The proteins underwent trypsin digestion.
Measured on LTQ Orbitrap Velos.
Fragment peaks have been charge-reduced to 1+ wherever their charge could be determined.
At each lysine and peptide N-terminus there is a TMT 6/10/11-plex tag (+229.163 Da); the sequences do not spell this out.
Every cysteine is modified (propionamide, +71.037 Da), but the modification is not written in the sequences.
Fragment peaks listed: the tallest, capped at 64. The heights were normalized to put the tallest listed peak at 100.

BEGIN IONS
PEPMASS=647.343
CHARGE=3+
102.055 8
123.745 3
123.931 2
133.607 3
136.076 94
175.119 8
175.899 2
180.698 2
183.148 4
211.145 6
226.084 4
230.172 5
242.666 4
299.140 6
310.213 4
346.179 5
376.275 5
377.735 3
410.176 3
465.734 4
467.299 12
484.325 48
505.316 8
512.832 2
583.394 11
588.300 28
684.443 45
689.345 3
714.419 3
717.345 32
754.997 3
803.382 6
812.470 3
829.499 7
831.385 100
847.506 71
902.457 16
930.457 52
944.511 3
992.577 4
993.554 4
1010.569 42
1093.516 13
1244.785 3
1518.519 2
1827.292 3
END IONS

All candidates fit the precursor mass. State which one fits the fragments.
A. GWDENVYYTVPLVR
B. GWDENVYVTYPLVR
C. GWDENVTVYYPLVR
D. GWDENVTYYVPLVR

Best fit: A

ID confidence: high
Fragment matches:
* 102.06 = Imm-E
* 136.08 = Imm-Y
* 175.12 = y1
* 211.15 = int PL
* 230.17 = cleaved tag
* 242.67 = y4 2+
* 310.21 = int VPL
* 467.30 = y4-NH3
* 484.33 = y4
* 583.39 = y5
* 588.30 = b3
* 684.44 = y6
* 689.35 = a4
* 717.35 = b4
* 829.50 = y7-H2O
* 831.39 = b5
* 847.51 = y7
* 902.46 = a6
* 930.46 = b6
* 1010.57 = y8
* 1093.52 = b7